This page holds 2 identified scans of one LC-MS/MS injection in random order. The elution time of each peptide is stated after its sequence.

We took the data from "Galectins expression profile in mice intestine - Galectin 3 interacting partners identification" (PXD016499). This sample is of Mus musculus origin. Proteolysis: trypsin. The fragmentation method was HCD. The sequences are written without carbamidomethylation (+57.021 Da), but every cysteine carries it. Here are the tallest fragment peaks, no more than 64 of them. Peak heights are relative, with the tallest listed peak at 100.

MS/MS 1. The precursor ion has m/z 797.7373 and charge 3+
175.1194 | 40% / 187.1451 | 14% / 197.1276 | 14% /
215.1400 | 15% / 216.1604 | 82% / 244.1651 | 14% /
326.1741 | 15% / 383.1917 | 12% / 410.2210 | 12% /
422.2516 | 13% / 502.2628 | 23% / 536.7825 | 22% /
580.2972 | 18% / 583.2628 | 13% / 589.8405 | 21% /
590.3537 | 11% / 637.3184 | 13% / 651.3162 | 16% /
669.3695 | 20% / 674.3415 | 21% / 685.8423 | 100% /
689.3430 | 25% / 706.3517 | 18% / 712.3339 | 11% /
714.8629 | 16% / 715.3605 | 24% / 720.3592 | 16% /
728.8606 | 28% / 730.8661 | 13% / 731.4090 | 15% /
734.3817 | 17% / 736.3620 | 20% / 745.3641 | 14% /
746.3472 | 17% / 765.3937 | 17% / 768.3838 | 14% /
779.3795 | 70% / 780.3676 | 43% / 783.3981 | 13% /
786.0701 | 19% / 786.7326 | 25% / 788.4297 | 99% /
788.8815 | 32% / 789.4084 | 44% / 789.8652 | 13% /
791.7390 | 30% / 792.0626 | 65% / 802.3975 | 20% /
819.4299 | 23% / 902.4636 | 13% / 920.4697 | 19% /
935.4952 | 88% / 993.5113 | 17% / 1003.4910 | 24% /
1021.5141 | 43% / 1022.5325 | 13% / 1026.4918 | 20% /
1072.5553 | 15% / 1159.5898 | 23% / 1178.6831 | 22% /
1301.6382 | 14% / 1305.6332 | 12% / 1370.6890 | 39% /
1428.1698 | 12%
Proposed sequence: APPRPYHTTPNSHFGTENVLR, probability 99%
Peak labels:
175.1194 | 40% "y1" / 187.1451 | 14% "?" / 197.1276 | 14% "?" /
215.1400 | 15% "?" / 216.1604 | 82% "?" / 244.1651 | 14% "?" /
326.1741 | 15% "?" / 383.1917 | 12% "?" / 410.2210 | 12% "b7^2" /
422.2516 | 13% "b4" / 502.2628 | 23% "b9-H2O^2" / 536.7825 | 22% "y9^2" /
580.2972 | 18% "y10^2" / 583.2628 | 13% "internal-PNSHF" / 589.8405 | 21% "?" /
590.3537 | 11% "?" / 637.3184 | 13% "y11^2" / 651.3162 | 16% "b12-H2O^2" /
669.3695 | 20% "?" / 674.3415 | 21% "?" / 685.8423 | 100% "y12^2" /
689.3430 | 25% "?" / 706.3517 | 18% "?" / 712.3339 | 11% "?" /
714.8629 | 16% "?" / 715.3605 | 24% "?" / 720.3592 | 16% "?" /
728.8606 | 28% "b13^2" / 730.8661 | 13% "?" / 731.4090 | 15% "y6" /
734.3817 | 17% "?" / 736.3620 | 20% "y13^2" / 745.3641 | 14% "?" /
746.3472 | 17% "?" / 765.3937 | 17% "?" / 768.3838 | 14% "?" /
779.3795 | 70% "?" / 780.3676 | 43% "?" / 783.3981 | 13% "?" /
786.0701 | 19% "?" / 786.7326 | 25% "?" / 788.4297 | 99% "y7" /
788.8815 | 32% "?" / 789.4084 | 44% "?" / 789.8652 | 13% "?" /
791.7390 | 30% "precursor-H2O^3" / 792.0626 | 65% "precursor-NH3^3" / 802.3975 | 20% "b14^2" /
819.4299 | 23% "b7" / 902.4636 | 13% "b8-H2O" / 920.4697 | 19% "b8" /
935.4952 | 88% "y8" / 993.5113 | 17% "?" / 1003.4910 | 24% "?" /
1021.5141 | 43% "b9" / 1022.5325 | 13% "?" / 1026.4918 | 20% "?" /
1072.5553 | 15% "y9" / 1159.5898 | 23% "y10" / 1178.6831 | 22% "?" /
1301.6382 | 14% "b12-H2O" / 1305.6332 | 12% "?" / 1370.6890 | 39% "y12" /
1428.1698 | 12% "?"
tR = 36.0 min

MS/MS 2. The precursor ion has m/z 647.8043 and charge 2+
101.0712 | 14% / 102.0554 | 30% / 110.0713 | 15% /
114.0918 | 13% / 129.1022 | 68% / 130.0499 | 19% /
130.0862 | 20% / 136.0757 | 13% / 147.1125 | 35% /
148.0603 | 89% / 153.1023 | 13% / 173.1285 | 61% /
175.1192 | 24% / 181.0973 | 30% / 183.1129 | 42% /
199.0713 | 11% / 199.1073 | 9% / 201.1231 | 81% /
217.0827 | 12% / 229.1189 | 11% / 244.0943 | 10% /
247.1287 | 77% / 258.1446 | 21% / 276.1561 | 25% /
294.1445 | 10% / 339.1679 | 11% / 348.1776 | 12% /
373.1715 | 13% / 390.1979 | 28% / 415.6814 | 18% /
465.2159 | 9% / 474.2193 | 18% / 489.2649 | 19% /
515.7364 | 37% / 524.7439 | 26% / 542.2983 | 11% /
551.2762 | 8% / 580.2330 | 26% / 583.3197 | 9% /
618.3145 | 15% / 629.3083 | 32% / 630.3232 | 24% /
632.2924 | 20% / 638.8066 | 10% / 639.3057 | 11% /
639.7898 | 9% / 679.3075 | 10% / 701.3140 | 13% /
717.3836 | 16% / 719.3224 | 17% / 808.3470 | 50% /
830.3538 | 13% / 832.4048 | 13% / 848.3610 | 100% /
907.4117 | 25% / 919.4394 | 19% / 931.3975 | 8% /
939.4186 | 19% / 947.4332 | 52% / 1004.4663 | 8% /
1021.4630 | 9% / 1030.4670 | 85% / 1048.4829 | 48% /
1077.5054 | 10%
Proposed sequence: KTEDSASEVTVE, probability 99%
Peak labels:
101.0712 | 14% "?" / 102.0554 | 30% "Imm-E" / 110.0713 | 15% "?" /
114.0918 | 13% "?" / 129.1022 | 68% "?" / 130.0499 | 19% "y1-H2O" /
130.0862 | 20% "?" / 136.0757 | 13% "?" / 147.1125 | 35% "?" /
148.0603 | 89% "y1" / 153.1023 | 13% "?" / 173.1285 | 61% "internal-VT-CO" /
175.1192 | 24% "?" / 181.0973 | 30% "?" / 183.1129 | 42% "internal-VT-H2O" /
199.0713 | 11% "internal-SE-H2O" / 199.1073 | 9% "?" / 201.1231 | 81% "internal-VT" /
217.0827 | 12% "internal-SE" / 229.1189 | 11% "y2-H2O" / 244.0943 | 10% "?" /
247.1287 | 77% "y2" / 258.1446 | 21% "?" / 276.1561 | 25% "?" /
294.1445 | 10% "?" / 339.1679 | 11% "?" / 348.1776 | 12% "y3" /
373.1715 | 13% "?" / 390.1979 | 28% "?" / 415.6814 | 18% "b8-H2O^2" /
465.2159 | 9% "b9-H2O^2" / 474.2193 | 18% "b4" / 489.2649 | 19% "?" /
515.7364 | 37% "b10-H2O^2" / 524.7439 | 26% "b10^2" / 542.2983 | 11% "?" /
551.2762 | 8% "?" / 580.2330 | 26% "?" / 583.3197 | 9% "?" /
618.3145 | 15% "?" / 629.3083 | 32% "?" / 630.3232 | 24% "?" /
632.2924 | 20% "b6" / 638.8066 | 10% "precursor-H2O^2" / 639.3057 | 11% "precursor-H2O^2 13C" /
639.7898 | 9% "?" / 679.3075 | 10% "?" / 701.3140 | 13% "b7-H2O" /
717.3836 | 16% "?" / 719.3224 | 17% "b7" / 808.3470 | 50% "?" /
830.3538 | 13% "b8-H2O" / 832.4048 | 13% "?" / 848.3610 | 100% "b8" /
907.4117 | 25% "?" / 919.4394 | 19% "a9" / 931.3975 | 8% "?" /
939.4186 | 19% "?" / 947.4332 | 52% "b9" / 1004.4663 | 8% "?" /
1021.4630 | 9% "?" / 1030.4670 | 85% "b10-H2O" / 1048.4829 | 48% "b10" /
1077.5054 | 10% "?"
tR = 30.3 min